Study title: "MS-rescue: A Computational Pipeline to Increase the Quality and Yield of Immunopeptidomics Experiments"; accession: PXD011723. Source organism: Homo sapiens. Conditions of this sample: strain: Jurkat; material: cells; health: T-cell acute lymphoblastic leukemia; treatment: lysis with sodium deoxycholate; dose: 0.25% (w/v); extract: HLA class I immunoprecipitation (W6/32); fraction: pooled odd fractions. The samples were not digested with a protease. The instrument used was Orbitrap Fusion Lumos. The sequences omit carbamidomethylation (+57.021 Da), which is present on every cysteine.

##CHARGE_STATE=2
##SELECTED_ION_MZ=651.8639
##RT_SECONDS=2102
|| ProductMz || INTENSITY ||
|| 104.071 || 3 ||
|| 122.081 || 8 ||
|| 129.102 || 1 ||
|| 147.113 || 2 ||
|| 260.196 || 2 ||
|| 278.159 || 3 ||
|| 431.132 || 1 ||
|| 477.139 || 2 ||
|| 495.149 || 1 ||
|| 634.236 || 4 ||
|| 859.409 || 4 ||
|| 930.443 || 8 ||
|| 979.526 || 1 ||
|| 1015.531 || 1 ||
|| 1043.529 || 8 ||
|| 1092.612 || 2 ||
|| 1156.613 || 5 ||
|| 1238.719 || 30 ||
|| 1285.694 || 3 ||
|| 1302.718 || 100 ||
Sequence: RLM(+15.99)EQQGALLK (high)
Chemical formula: C55H99N17O17S
Calculated monoisotopic mass: 1301.7126 Da
Backbone bonds with an ion: 4 of 10
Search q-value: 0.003
Species: Homo sapiens
Measured neutral mass: 1301.713 Da
Order not fixed by the main ion series: R1-G7
Labelled peaks: 147.113 y1, 260.196 y2, 859.409 b7, 930.443 b8, 1043.529 b9, 1156.613 b10, 129.102 y1-H2O, 1015.531 y9-H2O, 979.526 b9-CH4SO, 1092.612 b10-CH4SO, 1302.718 prec